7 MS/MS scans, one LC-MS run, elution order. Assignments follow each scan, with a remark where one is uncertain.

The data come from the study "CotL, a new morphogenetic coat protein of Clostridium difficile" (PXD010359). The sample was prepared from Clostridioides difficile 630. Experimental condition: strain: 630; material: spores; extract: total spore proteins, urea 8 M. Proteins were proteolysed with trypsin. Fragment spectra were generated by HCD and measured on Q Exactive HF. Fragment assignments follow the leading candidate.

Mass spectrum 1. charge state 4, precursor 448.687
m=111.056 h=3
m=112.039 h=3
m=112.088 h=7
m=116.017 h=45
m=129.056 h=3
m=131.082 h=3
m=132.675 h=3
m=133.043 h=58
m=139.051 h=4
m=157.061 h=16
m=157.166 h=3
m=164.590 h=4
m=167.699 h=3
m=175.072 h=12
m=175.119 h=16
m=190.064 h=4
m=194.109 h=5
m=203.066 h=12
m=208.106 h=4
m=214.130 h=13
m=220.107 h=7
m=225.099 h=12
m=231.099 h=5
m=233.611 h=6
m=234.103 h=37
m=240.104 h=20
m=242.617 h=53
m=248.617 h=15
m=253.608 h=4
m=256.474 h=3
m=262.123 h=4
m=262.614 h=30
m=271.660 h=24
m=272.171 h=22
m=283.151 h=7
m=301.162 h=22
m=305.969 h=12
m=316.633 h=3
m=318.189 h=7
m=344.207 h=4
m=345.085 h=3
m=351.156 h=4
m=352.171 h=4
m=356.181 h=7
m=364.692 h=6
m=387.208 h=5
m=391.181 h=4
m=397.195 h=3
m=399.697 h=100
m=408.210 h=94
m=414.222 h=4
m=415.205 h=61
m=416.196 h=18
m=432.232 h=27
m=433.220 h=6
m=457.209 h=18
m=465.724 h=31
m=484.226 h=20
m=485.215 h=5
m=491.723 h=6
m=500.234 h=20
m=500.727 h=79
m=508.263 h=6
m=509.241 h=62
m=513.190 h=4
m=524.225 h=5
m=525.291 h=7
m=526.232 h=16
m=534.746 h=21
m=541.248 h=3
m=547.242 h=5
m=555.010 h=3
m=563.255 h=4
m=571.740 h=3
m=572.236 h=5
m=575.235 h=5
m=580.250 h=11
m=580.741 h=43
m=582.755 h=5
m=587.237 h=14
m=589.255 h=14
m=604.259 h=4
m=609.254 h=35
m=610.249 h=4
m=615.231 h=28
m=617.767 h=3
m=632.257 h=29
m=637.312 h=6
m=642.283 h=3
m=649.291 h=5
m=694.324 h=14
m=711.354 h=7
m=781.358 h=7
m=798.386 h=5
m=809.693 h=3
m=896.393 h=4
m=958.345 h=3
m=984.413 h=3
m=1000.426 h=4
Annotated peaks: none
Match: no reliable match

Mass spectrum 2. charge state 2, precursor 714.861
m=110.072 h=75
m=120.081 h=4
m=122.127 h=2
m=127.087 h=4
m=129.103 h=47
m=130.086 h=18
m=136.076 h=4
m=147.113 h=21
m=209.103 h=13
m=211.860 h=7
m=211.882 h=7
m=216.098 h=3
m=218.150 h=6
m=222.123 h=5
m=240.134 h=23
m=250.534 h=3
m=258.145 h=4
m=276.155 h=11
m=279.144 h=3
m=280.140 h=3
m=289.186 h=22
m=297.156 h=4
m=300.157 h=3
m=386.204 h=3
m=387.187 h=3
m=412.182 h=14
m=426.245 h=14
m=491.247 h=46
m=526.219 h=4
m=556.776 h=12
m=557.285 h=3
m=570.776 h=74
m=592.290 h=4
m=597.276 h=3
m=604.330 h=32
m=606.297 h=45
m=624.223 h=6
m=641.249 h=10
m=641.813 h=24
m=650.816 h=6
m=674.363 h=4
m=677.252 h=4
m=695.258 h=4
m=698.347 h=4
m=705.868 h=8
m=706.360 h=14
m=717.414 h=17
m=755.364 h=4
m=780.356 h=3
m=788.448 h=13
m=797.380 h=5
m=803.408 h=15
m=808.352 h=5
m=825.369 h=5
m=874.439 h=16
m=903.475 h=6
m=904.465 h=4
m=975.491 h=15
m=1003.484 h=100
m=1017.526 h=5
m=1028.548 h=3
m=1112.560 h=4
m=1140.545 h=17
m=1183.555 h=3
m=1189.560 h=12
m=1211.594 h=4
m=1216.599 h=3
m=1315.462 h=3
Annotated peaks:
147.113,y1
218.150,y2
289.186,y3
426.245,y4
755.364,y7
674.363,b5
803.408,b6
874.439,b7
1003.484,b8
1140.545,b9
570.776,b9(2+)
1211.594,b10
606.297,b10(2+)
641.813,b11(2+)
129.103,y1-H2O
130.086,y1-NH3
975.491,a8
705.868,precursor-H2O(2+)
706.360,precursor-NH3(2+)
209.103,internal HA
280.140,internal HAA
110.072,immonium H
120.081,immonium F
Match: [+57.0215]-RIAFEEAEHAAK [35%]; RIAFE[+57.0215]EAEHAAK [20%]

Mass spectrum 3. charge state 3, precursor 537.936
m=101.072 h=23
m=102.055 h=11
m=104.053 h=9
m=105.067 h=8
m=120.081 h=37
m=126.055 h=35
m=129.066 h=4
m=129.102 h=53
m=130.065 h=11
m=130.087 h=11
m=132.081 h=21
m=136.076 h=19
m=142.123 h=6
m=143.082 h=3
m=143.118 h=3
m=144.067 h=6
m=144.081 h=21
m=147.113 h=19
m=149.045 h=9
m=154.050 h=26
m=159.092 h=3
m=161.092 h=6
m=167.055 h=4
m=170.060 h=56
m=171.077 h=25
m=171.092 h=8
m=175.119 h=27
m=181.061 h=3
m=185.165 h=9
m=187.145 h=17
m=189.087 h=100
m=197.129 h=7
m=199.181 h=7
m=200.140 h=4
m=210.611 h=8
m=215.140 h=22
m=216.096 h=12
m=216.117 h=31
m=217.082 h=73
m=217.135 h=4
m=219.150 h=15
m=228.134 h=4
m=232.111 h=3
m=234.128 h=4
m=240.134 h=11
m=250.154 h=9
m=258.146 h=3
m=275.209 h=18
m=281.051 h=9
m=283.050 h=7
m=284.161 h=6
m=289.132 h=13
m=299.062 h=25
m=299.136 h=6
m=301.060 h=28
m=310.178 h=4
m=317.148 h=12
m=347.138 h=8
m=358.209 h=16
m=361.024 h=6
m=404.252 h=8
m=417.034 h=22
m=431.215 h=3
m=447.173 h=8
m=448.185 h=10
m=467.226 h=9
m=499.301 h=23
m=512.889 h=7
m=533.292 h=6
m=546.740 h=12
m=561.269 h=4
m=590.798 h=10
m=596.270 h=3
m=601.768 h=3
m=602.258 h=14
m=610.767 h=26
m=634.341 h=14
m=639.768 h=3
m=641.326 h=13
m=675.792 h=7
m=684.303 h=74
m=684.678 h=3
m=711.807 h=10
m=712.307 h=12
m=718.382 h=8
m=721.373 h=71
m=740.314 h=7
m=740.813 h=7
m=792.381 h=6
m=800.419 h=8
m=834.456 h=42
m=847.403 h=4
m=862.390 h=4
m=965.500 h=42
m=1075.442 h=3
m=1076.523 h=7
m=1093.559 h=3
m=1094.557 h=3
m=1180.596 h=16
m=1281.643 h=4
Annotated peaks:
147.113,y1
275.209,y2
404.252,y3
533.292,y4
634.341,y5
721.373,y6
834.456,y7
965.500,y8
1093.559,y9
1180.596,y10
590.798,y10(2+)
1281.643,y11
641.326,y11(2+)
217.082,b2
431.215,b4
129.102,y1-H2O
130.087,y1-NH3
258.146,y4-H2O(2+)
1076.523,y9-NH3
189.087,a2
299.136,internal TSQ-H2O
317.148,internal TSQ
347.138,internal SQM
447.173,internal STEE
448.185,internal TSQM
101.072,immonium Q
102.055,immonium E
104.053,immonium M
1094.557,y9 M+1
Match: SEITSQMISTEEKK at M+1 [99%]
Mods: none; Formula: C66H115N17O27S; Organism: Clostridioides difficile

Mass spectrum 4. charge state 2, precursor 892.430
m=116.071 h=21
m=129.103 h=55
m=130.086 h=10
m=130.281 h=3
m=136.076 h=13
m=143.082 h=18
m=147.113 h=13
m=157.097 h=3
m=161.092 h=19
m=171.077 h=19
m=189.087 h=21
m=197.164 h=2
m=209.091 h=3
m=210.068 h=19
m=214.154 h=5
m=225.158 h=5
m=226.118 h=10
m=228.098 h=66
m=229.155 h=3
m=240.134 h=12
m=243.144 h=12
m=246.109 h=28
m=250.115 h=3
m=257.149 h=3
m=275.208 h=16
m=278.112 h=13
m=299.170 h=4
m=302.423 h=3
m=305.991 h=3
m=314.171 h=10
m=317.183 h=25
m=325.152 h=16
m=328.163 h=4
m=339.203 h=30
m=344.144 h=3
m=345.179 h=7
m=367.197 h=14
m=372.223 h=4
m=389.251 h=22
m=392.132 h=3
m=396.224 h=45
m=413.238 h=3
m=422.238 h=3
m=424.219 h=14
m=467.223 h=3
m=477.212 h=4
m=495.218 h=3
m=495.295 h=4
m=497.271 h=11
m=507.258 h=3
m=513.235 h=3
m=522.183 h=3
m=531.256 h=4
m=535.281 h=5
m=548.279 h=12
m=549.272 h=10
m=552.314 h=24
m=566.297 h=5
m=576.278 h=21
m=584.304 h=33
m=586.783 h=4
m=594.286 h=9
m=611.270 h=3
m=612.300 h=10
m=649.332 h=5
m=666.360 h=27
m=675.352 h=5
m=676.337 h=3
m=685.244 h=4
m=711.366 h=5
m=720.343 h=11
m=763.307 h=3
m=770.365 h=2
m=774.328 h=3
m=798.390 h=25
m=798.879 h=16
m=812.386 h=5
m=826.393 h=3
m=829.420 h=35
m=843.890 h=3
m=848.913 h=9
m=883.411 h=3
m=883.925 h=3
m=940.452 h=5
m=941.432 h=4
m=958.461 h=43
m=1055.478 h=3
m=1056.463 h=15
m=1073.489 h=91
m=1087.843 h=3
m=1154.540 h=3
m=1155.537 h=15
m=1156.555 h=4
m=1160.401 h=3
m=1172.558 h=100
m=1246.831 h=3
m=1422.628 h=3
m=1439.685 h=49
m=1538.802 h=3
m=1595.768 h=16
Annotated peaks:
147.113,y1
275.208,y2
389.251,y3
552.314,y4
666.360,y5
829.420,y6
958.461,y7
1073.489,y8
1172.558,y9
586.783,y9(2+)
1439.685,y12
720.343,y12(2+)
1595.768,y14
798.390,y14(2+)
848.913,y15(2+)
189.087,b2
246.109,b3
345.179,b4
612.300,b7
711.366,b8
826.393,b9
129.103,y1-H2O
130.086,y1-NH3
372.223,y3-NH3
649.332,y5-NH3
812.386,y6-NH3
940.452,y7-H2O
941.432,y7-NH3
1055.478,y8-H2O
1056.463,y8-NH3
1154.540,y9-H2O
1155.537,y9-NH3
171.077,b2-H2O
228.098,b3-H2O
594.286,b7-H2O
161.092,a2
317.183,a4
584.304,a7
157.097,internal GV
243.144,internal NK
278.112,internal YN
344.144,internal VDE
367.197,internal VN[-17.0265]GI
522.183,internal DEYN
136.076,immonium Y
Match: STGVN[-17.0265]GIVDEYNYNKK [70%]

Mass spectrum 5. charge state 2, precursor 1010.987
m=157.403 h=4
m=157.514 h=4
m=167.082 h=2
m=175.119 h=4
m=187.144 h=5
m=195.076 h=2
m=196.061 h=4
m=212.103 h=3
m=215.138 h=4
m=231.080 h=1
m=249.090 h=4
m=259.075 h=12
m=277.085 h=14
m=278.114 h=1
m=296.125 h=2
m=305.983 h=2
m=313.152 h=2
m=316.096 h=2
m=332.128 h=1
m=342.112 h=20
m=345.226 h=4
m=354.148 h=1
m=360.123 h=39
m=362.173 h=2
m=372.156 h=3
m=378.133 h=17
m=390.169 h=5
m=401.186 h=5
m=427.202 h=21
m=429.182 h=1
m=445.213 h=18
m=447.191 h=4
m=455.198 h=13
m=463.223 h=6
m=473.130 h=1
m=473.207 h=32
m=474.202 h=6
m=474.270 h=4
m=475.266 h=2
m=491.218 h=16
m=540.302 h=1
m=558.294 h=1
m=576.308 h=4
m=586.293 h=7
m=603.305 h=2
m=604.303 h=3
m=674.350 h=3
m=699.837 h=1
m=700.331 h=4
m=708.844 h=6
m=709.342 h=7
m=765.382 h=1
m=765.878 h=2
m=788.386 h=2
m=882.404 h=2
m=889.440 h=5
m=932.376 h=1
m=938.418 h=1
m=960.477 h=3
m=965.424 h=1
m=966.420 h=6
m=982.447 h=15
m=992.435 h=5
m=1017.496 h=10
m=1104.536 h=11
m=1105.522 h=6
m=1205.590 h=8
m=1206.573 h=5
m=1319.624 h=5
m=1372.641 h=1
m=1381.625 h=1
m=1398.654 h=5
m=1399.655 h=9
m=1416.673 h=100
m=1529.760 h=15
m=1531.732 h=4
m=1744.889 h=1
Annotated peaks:
175.119,y1
345.226,y3
474.270,y4
603.305,y5
674.350,y6
788.386,y7
889.440,y8
960.477,y9
1017.496,y10
1104.536,y11
1205.590,y12
1319.624,y13
1416.673,y14
708.844,y14(2+)
1529.760,y15
765.382,y15(2+)
277.085,b2
378.133,b3
491.218,b4
604.303,b5
1398.654,y14-H2O
699.837,y14-H2O(2+)
700.331,y14-NH3(2+)
259.075,b2-H2O
360.123,b3-H2O
473.207,b4-H2O
540.302,b5-CH4SO
586.293,b5-H2O
1399.655,b14-H2O
249.090,a2
463.223,a4
576.308,a5
187.144,internal TI-CO
212.103,internal PN
215.138,internal TI
313.152,internal PNT
362.173,internal M[+15.9949]TI
709.342,y14(2+) M+1
765.878,y15(2+) M+1
Match: EM[+15.9949]TILPNTSGATNAEEAVR at M+1 [99%]
Mods: oxidation on M2; Formula: C82H138N24O33S; Organism: Clostridioides difficile

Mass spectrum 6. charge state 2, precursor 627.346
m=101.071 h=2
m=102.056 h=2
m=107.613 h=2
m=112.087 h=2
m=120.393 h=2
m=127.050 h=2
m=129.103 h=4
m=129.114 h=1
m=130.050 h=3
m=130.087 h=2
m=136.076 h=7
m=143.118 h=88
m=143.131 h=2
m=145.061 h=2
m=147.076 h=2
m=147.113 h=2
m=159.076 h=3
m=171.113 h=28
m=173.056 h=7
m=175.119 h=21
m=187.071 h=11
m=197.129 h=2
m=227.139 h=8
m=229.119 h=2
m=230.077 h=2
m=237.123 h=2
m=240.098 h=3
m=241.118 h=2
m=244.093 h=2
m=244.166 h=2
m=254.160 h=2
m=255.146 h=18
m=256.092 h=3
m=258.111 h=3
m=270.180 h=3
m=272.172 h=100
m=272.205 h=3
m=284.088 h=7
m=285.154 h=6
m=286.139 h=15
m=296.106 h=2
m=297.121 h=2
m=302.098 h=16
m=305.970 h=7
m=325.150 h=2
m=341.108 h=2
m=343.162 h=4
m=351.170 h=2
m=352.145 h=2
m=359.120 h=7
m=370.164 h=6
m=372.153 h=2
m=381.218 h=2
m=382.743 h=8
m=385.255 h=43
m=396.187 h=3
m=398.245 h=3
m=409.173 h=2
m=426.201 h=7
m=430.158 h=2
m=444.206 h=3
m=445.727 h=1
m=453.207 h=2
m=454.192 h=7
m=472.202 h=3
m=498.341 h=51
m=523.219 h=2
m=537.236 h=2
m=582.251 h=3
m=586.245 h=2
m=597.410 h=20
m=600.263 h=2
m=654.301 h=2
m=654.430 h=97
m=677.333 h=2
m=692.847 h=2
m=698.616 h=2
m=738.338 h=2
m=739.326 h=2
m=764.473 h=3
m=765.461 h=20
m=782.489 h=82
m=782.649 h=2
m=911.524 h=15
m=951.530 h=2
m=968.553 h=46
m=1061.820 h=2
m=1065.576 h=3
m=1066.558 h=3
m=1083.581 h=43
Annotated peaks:
175.119,y1
272.172,y2
385.255,y3
498.341,y4
597.410,y5
654.430,y6
782.489,y7
911.524,y8
968.553,y9
1083.581,y10
171.113,b2
286.139,b3
343.162,b4
472.202,b5
600.263,b6
254.160,y2-H2O
255.146,y2-NH3
765.461,y7-NH3
951.530,y9-NH3
1065.576,y10-H2O
1066.558,y10-NH3
325.150,b4-H2O
454.192,b5-H2O
582.251,b6-H2O
738.338,b8-H2O
739.326,b8-NH3
143.118,a2
444.206,a5
145.061,internal N[+0.9840]G-CO
159.076,internal GE-CO
173.056,internal N[+0.9840]G
187.071,internal GE
229.119,internal LN[+0.9840]
240.098,internal EQ-H2O
258.111,internal EQ
270.180,internal GVI
284.088,internal N[+0.9840]GE-H2O
285.154,internal QGV
302.098,internal N[+0.9840]GE
372.153,internal GEQG
430.158,internal N[+0.9840]GEQ
101.071,immonium Q
102.056,immonium E
112.087,immonium R-NH3
129.114,immonium R
Match: GLN[+0.9840]GEQGVIIPR [99%]
Mods: deamidation on N3; Formula: C54H92N16O18; Organism: Clostridioides difficile

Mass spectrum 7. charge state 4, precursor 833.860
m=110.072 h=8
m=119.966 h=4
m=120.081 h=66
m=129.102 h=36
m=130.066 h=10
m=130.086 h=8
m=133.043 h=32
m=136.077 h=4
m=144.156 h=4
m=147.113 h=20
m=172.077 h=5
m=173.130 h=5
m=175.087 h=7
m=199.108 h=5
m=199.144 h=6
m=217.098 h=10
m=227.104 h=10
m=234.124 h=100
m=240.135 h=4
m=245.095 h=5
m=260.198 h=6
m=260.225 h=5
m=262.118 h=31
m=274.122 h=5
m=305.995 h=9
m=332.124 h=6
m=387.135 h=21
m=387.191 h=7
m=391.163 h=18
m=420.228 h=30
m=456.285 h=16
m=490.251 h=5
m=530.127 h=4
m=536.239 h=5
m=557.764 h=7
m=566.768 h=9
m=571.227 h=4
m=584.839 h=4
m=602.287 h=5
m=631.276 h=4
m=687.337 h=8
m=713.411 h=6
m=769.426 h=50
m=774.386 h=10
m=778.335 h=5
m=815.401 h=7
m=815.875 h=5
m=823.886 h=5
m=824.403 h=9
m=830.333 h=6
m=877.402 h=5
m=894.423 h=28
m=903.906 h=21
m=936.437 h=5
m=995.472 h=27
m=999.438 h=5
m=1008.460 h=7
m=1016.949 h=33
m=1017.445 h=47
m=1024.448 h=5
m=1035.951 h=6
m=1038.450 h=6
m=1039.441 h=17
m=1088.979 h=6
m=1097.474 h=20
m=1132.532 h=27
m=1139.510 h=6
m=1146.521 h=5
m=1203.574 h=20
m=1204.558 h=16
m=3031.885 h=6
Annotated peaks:
147.113,y1
260.198,y2
420.228,y3
894.423,y8
995.472,y9
1132.532,y10
566.768,y10(2+)
1203.574,y11
602.287,y11(2+)
687.337,y13(2+)
823.886,y16(2+)
903.906,y17(2+)
1016.949,y19(2+)
262.118,b2
391.163,b3
1039.441,b8
129.102,y1-H2O
130.086,y1-NH3
877.402,y8-NH3
557.764,y10-H2O(2+)
245.095,b2-NH3
234.124,a2
199.108,internal PE-CO
227.104,internal PE
274.122,internal IC[+57.0215]
387.135,internal C[+57.0215]PE
387.191,internal SEGI
110.072,immonium H
120.081,immonium F
133.043,immonium C(cam)
1017.445,y19(2+) M+1
Match: NFEEDEKFVC[+57.0215]PEC[+57.0215]GSEGIAHTGGC[+57.0215]SIC[+57.0215]LK at M+2 [99%]
Mods: carbamidomethylation on C10, carbamidomethylation on C13, carbamidomethylation on C24 and carbamidomethylation on C27; Formula: C138H212N38O50S4; Organism: Clostridioides difficile